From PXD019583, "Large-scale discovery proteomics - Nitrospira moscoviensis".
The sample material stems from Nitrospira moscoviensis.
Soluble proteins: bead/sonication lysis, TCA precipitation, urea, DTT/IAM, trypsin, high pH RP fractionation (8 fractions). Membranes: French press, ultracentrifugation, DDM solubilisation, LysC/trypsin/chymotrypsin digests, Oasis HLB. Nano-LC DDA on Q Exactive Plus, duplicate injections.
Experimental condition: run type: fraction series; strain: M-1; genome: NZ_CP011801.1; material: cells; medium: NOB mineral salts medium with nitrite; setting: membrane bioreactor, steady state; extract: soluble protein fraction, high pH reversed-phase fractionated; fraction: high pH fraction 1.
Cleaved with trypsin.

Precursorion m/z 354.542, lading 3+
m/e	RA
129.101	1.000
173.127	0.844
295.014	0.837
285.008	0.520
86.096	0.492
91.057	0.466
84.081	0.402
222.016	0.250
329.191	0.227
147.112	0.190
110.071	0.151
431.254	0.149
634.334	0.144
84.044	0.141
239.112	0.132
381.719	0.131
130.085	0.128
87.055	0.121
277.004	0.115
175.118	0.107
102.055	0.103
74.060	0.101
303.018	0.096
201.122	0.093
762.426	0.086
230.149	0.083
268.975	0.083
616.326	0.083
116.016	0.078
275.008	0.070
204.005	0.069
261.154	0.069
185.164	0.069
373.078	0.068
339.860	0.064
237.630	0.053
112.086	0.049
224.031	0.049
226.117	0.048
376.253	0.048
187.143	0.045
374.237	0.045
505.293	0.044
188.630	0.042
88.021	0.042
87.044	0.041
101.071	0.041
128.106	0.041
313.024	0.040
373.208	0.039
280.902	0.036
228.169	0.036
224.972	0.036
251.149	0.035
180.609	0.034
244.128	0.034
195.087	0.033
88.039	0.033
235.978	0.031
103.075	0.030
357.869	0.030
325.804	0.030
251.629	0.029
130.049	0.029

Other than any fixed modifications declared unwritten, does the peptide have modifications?
No, nothing to report.

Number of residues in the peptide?
The peptide is 9 residues long.

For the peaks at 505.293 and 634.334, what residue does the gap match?
Observed difference: 129.041. Matching residue: glutamate (E). Residue mass: 129.043.

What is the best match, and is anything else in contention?
SLVKEETKK, probability 0.99

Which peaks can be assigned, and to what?
y1++	74.06
imm(E-H2O)	84.04
imm(K-NH3)	84.08
imm(L/I)	86.10
imm(E)	102.06
y1-H2O	129.10
y1-NH3	130.09
y1	147.11
a2	173.13
y3++	188.63
b2	201.12
y6-NH3++	373.21
y3	376.25
y6++	381.72
y7++	431.25
y4	505.29
y5-H2O	616.33
y5	634.33
y6	762.43